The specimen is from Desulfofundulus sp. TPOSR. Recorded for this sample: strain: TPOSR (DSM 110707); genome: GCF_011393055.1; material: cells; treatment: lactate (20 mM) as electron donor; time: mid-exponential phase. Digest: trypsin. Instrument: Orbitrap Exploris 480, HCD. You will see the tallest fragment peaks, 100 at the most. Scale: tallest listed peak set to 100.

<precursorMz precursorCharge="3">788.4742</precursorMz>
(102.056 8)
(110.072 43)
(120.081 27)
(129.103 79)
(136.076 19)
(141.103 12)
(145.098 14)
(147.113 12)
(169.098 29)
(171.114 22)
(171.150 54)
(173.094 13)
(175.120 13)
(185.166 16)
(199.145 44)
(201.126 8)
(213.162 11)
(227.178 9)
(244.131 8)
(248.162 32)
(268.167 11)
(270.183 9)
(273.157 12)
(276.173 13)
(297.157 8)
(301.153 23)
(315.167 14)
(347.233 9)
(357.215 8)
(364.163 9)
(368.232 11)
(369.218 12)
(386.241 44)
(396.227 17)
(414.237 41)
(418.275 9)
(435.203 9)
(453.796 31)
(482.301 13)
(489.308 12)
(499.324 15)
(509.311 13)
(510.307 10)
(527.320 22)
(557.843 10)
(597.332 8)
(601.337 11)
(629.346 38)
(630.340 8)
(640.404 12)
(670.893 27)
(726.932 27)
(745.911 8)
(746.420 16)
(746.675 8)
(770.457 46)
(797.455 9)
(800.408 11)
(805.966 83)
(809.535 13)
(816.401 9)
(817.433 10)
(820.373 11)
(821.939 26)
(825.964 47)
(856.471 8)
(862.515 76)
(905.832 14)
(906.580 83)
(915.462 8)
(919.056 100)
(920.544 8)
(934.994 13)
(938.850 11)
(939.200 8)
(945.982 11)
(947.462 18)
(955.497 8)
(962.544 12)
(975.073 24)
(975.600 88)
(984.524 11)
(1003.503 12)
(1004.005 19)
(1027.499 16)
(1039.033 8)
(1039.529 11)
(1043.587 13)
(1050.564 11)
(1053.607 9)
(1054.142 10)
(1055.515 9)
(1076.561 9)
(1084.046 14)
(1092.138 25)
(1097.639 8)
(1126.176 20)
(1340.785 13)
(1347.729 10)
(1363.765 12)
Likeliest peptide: LGSGVILLASPVGERVNLVAAVTK (prob. 0.99)
PTMs: none
Theoretical neutral mass: 2362.3948 Da
Precursor error: +2.5 ppm
Bonds covered: 13 of 23
Observed mass: 2362.401 Da
Fragment ions: 102.056: immonium E | 129.103: y1-H2O | 147.113: y1 | 171.114: b2 | 201.126: y4-NH3^2 | 244.131: internal-SGV | 248.162: y2 | 270.183: internal-GVI | 297.157: b4-H2O | 301.153: internal-GSGV | 315.167: b4 | 347.233: y3 | 357.215: internal-SGVI | 369.218: internal-LASP | 386.241: a5 | 396.227: b5-H2O | 414.237: b5 | 418.275: y4 | 489.308: y5 | 499.324: a6 | 509.311: b6-H2O | 527.320: b6 | 640.404: b7 | 726.932: y14^2 | 770.457: y15^2 | 797.455: y16-NH3^2 | 805.966: y16^2 | 862.515: y17^2 | 919.056: y18^2 | 975.600: y19^2